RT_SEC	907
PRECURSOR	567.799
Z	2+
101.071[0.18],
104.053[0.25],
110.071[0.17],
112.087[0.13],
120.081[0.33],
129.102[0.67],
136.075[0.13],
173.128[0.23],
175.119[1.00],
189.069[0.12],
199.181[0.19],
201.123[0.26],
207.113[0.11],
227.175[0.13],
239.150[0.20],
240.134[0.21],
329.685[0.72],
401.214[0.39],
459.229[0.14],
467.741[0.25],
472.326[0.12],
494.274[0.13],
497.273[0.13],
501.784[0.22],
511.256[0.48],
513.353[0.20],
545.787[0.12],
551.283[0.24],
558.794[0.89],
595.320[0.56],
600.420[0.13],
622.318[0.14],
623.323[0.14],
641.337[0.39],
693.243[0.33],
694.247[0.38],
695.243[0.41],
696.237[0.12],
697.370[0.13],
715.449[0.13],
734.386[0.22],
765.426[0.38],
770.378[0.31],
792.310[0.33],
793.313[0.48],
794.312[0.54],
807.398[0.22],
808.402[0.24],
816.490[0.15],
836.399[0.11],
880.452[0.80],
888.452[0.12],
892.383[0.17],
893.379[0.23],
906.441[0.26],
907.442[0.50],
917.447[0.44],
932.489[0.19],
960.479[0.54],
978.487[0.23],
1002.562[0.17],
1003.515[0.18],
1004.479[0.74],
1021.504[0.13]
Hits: {"ISFETRPER": "99%"}
Modifications: none
Elemental formula: C49H79N15O16
Calculated monoisotopic mass: 1133.5829 Da
Matched intensity: 41%
Bonds covered: 5 of 8
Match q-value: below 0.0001
Taxon: Akkermansia muciniphila
Precursor neutral mass: 1133.583 Da
Order not shown by the fragments: F3-E4, T5-R6, P7-E8
Fragment assignments:
112.087,imm. R-NH3
120.081,imm. F
173.128,a2
175.119,y1
201.123,b2
329.685,y5²⁺
401.214,y3
459.229,b4-H2O
467.741,y7²⁺
511.256,y8²⁺
558.794,parent-H2O²⁺
641.337,y5-NH3
734.386,b6
770.378,y6-NH3
917.447,y7-NH3
932.489,a8
960.479,b8
1004.479,y8-NH3
1021.504,y8

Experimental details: The specimen is from Akkermansia muciniphila ATCC BAA-835. Protein cleavage by trypsin. The spectra come from Orbitrap Exploris 480, and fragmentation was by HCD.